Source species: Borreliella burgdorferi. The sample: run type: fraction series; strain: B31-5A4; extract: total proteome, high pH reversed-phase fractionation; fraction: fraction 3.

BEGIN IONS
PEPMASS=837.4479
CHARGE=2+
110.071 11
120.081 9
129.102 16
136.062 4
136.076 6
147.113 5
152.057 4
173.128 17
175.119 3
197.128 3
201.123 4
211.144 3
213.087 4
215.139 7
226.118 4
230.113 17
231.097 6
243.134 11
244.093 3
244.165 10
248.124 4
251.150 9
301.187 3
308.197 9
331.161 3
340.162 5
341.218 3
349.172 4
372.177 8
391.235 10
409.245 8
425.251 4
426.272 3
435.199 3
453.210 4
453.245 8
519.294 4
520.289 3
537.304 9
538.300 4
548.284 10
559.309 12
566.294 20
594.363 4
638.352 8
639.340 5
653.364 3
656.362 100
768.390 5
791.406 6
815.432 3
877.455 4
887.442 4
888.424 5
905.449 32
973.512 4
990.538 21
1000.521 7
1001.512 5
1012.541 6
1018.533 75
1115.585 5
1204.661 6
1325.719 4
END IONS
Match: not identified